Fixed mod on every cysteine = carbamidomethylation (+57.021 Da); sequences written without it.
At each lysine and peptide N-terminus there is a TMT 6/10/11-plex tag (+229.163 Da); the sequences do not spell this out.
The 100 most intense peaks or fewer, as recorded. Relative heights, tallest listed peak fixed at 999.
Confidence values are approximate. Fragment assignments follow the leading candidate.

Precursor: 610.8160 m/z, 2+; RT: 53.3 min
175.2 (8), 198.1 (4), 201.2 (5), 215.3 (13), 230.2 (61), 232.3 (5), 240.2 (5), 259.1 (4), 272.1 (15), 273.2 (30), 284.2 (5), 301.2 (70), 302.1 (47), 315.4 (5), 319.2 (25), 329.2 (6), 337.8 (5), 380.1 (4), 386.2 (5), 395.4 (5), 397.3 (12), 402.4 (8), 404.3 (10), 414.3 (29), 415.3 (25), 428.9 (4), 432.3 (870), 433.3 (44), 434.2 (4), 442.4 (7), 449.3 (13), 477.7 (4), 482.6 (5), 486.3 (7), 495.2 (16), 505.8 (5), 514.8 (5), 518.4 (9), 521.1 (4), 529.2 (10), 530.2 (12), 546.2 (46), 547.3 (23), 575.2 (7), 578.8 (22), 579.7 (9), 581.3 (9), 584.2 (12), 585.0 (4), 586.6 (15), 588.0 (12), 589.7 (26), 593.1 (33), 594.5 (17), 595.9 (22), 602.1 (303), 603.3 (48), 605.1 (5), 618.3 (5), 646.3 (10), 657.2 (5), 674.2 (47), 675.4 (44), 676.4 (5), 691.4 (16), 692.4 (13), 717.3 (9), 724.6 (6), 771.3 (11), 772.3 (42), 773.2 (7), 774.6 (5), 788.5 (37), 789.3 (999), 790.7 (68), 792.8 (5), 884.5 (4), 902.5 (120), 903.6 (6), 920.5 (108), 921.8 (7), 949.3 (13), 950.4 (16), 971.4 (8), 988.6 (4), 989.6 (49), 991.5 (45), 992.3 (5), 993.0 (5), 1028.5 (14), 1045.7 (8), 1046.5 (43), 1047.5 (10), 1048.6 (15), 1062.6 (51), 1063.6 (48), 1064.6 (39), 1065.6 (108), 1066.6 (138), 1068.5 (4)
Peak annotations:
mz,ion
319.2,y3
432.3,y4
789.3,y8
920.5,y9
301.2,b1
546.2,b3
674.2,b5
902.5,b7
989.6,b8
1046.5,b9
273.2,a1
602.1,prec-H2O++
433.3,y4 13C
903.6,b7 13C
1047.5,b9 13C
First choice: AMNGADISGR
Match probability: 99%
PTMs: only the fixed ones | Elemental formula: C46[13C]4H86N15[15N]O17S | Precursor error: -0.6 ppm | Explained intensity: 65% | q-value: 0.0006 | Species: Paratrimastix pyriformis | Precursor neutral mass: 1219.617 Da | Order taken from the database: G4-A5

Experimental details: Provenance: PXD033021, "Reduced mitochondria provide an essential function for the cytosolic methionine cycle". The sample under study is from Paratrimastix pyriformis. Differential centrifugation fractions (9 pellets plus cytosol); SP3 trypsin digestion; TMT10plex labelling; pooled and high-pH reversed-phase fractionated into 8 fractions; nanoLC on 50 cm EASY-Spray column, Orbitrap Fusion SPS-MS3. Recorded for this sample: material: cells; tmt channels: differential centrifugation subcellular fractions (LOPIT). Protease: trypsin. Fragment spectra were generated by CID and measured on Orbitrap Fusion. Low-resolution MS/MS; allow 0.5 m/z on fragment masses.